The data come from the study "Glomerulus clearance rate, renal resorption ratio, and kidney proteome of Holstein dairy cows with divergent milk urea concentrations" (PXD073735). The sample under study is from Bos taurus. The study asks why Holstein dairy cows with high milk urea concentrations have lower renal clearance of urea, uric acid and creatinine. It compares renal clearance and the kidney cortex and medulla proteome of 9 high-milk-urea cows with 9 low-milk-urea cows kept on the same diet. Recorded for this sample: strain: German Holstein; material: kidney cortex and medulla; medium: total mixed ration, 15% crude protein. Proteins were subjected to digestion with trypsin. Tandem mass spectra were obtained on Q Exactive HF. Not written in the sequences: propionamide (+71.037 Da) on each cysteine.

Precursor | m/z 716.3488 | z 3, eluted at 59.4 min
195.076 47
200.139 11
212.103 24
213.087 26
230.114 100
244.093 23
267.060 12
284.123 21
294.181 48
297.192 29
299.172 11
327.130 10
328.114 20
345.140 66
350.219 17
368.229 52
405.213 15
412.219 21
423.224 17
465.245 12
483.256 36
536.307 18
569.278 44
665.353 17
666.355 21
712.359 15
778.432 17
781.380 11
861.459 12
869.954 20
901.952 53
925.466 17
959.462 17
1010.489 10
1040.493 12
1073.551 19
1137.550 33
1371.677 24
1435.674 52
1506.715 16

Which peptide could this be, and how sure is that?
TQDPAKAPNSPDM[+15.9949]LEIEFK, probability 0.99

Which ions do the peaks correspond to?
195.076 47 ?
200.139 11 AK internal
212.103 24 b2-H2O
213.087 26 b2-NH3
230.114 100 b2
244.093 23 QD internal
267.060 12 ?
284.123 21 DPA internal
294.181 48 y2
297.192 29 PAK internal
299.172 11 ?
327.130 10 b3-H2O
328.114 20 b3-NH3
345.140 66 b3
350.219 17 ?
368.229 52 PAKA internal
405.213 15 b8 2+
412.219 21 DPAK internal
423.224 17 y3
465.245 12 ?
483.256 36 ?
536.307 18 y4
569.278 44 y9 2+
665.353 17 y5
666.355 21 ?
712.359 15 b7
778.432 17 y6
781.380 11 ?
861.459 12 ?
869.954 20 y16-CH4SO 2+
901.952 53 y16 2+
925.466 17 y7
959.462 17 y17 2+
1010.489 10 b10
1040.493 12 y8
1073.551 19 y9-CH4SO
1137.550 33 y9
1371.677 24 y12-CH4SO
1435.674 52 y12
1506.715 16 y13

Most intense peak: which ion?
At m/z 230.114: b2, corresponding to the first 2 residues (TQ), charge 1+.

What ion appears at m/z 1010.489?
The peak at m/z 1010.489 is assigned to b10, which represents the first 10 residues (TQDPAKAPNS), charge 1+.

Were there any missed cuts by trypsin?
The sequence shows 1: after K6.